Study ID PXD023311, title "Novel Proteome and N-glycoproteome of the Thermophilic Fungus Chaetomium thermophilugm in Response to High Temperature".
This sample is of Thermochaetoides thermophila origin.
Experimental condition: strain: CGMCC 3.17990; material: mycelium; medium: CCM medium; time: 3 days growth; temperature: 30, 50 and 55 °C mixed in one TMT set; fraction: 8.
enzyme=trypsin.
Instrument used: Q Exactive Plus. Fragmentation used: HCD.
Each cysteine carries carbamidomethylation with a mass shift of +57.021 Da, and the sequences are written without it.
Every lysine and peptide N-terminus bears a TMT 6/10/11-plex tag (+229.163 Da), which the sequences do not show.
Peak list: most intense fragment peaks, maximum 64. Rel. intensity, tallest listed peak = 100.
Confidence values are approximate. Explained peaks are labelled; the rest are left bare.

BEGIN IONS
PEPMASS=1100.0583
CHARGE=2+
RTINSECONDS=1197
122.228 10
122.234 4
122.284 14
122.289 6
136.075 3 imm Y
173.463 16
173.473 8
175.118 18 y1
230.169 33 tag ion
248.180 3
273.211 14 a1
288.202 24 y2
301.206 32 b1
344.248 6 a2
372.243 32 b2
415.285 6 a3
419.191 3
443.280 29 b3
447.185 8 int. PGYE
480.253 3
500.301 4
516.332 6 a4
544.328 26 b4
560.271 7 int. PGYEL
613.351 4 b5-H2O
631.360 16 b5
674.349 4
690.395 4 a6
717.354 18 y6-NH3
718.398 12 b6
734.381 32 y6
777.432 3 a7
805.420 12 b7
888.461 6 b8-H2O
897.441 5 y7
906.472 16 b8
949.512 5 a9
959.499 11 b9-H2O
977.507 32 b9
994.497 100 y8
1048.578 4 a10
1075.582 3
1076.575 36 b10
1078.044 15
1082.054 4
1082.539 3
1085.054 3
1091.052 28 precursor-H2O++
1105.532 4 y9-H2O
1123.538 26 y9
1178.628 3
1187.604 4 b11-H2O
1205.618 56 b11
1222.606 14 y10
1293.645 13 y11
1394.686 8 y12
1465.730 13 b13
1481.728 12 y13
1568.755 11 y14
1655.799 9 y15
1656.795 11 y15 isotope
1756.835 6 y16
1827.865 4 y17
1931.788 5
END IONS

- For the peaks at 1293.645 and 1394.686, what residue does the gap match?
  The separation is 101.041, consistent with threonine (T) at residue mass 101.048.

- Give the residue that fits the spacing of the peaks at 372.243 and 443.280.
  The gap comes to 71.037. The residue that fits is alanine (A), residue mass 71.037.

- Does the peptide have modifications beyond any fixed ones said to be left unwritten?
  Negative.

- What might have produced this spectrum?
  * AAATSSSTAVEPYPGYELR (confidence 99%)

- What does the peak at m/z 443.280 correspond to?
  m/z 443.280 is assigned as b3, that is, the first 3 residues (AAA), charge 1+.